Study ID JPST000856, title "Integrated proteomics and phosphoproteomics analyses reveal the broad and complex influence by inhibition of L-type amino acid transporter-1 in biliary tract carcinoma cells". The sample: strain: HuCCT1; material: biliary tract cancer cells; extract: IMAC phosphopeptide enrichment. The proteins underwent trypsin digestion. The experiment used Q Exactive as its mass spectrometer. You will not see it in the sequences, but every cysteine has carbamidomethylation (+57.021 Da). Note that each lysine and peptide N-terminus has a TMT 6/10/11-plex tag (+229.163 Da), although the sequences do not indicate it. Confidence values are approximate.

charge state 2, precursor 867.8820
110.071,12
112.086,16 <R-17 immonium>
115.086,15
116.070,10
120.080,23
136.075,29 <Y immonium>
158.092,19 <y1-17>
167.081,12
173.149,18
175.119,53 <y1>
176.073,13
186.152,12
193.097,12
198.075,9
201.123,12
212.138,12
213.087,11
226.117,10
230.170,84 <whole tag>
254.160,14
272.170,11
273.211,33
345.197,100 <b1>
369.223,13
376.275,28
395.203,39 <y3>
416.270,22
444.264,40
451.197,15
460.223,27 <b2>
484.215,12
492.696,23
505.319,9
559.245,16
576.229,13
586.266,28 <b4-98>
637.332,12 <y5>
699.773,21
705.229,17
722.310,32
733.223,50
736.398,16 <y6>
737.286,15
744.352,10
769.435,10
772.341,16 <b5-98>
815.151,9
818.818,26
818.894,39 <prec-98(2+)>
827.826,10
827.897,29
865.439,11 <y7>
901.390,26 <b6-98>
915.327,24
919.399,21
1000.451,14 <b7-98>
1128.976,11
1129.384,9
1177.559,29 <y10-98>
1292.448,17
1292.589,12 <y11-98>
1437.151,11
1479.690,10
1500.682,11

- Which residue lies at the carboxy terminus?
  R, that is, arginine.

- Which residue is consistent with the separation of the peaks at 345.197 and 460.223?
  The two peaks differ by 115.026; this matches aspartate (D), residue mass 115.027.

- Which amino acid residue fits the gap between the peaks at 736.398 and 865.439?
  A gap of 129.041 fits glutamate (E), residue mass 129.043.

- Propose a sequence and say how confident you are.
    DDGS[Phospho]WEVIEGYR (0.99)